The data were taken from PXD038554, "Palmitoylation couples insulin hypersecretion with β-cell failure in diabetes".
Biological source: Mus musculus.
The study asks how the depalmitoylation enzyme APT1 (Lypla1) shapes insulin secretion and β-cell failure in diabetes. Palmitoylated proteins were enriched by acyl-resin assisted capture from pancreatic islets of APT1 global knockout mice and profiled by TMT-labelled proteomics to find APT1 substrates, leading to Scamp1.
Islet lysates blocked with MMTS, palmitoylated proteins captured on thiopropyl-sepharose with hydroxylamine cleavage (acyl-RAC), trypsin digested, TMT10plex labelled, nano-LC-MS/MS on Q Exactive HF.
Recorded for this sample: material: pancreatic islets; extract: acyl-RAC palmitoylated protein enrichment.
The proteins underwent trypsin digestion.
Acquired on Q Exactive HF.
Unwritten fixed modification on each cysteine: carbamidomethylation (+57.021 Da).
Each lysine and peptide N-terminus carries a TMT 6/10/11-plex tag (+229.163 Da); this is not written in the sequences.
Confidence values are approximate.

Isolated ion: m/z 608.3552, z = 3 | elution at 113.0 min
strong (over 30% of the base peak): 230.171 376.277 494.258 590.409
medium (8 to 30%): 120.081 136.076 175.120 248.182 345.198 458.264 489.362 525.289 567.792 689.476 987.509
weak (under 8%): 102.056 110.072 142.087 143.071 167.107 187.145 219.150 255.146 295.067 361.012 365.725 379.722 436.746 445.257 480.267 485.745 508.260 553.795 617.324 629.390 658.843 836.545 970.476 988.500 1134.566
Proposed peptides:
1. RTAAENDFVTLK, probability 0.99
PTMs: only the fixed ones; Calculated monoisotopic mass: 1822.0354 Da; Matched intensity: 73%; Bond coverage: 8 of 11; Source protein: Keratin, type II cytoskeletal 2 epidermal (KRT2, P35908); Species: Homo sapiens; Order taken from the database: R1-A4
Identified fragments:
376.277 → y1
489.362 → y2
590.409 → y3
689.476 → y4
836.545 → y5
629.390 → b4
379.722 → b5++
436.746 → b6++
987.509 → b7
494.258 → b7++
1134.566 → b8
567.792 → b8++
617.324 → b9++
970.476 → b7-NH3
485.745 → b7-NH3++
658.843 → b10-H2O++
102.056 → E immonium
120.081 → F immonium
230.171 → intact tag